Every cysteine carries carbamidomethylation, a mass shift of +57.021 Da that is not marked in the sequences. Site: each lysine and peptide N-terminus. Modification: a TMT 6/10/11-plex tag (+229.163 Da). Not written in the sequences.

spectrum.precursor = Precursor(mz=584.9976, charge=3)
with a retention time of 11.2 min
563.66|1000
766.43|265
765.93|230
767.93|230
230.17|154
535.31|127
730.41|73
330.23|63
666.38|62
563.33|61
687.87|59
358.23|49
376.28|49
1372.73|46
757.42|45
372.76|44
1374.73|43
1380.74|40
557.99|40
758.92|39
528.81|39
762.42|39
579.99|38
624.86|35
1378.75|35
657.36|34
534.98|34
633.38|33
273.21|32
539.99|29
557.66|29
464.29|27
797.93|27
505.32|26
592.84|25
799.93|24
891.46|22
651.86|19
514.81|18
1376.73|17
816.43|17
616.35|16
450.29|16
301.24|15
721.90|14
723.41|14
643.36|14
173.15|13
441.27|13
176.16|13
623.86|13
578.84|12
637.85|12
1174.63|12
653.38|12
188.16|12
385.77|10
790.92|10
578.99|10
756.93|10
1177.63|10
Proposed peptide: QM(+15.99)KEEQEK
Estimated confidence: 0.90
Close rivals: nothing close
Formula: C66[13C]12H132N15[15N]3O24S | Calculated monoisotopic mass: 1751.9696 Da | Bond coverage: 7 of 7 | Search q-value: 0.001 | Precursor neutral mass: 1751.971 Da
Peaks accounted for:
563.66 → parent-CH4SO^3+
230.17 → tag ion
330.23 → a1
358.23 → b1
376.28 → y1
762.42 → y4
624.86 → y6^2+
633.38 → y3
505.32 → y2
891.46 → y5
616.35 → y3-NH3
441.27 → b2-CH4SO
578.99 → parent-H2O^3+

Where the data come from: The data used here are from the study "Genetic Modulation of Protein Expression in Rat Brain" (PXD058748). The sample under study is from Rattus norvegicus. Sample conditions: material: whole brain. Protein cleavage by trypsin. Fragment spectra were generated by HCD and measured on Orbitrap Fusion.